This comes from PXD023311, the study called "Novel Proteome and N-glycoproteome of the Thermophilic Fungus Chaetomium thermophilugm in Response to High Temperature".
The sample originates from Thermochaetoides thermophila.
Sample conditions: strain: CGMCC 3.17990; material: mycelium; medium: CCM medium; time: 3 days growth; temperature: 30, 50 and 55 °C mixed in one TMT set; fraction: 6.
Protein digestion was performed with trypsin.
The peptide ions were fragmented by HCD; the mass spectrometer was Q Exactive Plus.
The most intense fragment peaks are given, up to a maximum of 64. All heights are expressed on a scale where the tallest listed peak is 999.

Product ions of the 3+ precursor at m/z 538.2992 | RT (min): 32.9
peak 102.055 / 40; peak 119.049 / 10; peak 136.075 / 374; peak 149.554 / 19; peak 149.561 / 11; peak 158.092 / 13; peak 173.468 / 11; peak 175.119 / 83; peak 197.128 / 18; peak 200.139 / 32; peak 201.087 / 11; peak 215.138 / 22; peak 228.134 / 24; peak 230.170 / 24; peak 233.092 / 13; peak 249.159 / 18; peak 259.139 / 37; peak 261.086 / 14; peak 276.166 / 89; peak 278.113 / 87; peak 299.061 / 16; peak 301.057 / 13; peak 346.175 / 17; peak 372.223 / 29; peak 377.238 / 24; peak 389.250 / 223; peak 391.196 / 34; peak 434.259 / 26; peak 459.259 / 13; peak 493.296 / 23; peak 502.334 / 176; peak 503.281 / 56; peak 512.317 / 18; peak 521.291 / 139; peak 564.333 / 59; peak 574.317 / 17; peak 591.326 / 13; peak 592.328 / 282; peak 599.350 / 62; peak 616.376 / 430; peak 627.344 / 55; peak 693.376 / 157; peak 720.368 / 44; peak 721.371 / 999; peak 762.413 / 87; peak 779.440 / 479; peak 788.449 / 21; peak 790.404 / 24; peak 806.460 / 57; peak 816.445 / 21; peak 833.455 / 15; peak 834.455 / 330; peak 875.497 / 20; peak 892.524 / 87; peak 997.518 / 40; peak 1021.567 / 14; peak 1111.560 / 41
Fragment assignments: y1+ +R at 175.119, y2+ +T at 276.166, y3+ +L at 389.250, y4+ +I at 502.334, y5+ +N at 616.376, y6+ +Y at 779.440, y7+ +I at 892.524, y8+ +E at 1021.567, b1+ +(tmt)-F at 377.238, b2+ +G at 434.259, b3+ +S at 521.291, b4+ +A at 592.328, b5+ +E at 721.371, b6+ +I at 834.455, b7+ +Y at 997.518, b8+ +N at 1111.560, y1-NH3+ at 158.092, y2-NH3+ at 259.139, y3-NH3+ at 372.223, y5-NH3+ at 599.350, y6-NH3+ at 762.413, y7-NH3+ at 875.497, b3-H2O+ at 503.281, b4-H2O+ at 574.317, b6-H2O+ at 816.445, a3+ at 493.296, a4+ at 564.333, a5+ at 693.376, a6+ at 806.460, LT-H2O internal at 197.128, NI-CO internal at 200.139, AE internal at 201.087, LT internal at 215.138, NI internal at 228.134, YN internal at 278.113, IYN internal at 391.196, imm. E at 102.055, imm. Y at 136.075, intact tag at 230.170
Candidate sequences: {"(tmt)-FGSAEIYNILTR": 0.99}
Modified residues: a TMT 6/10/11-plex tag on the N-terminus; Molecular formula: C71[13C]4H118N17[15N]O21; Error: -4.1 ppm; Bond coverage: 11 of 11; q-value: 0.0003; Taxon: Chaetomium thermophilum; Observed mass: 1611.876 Da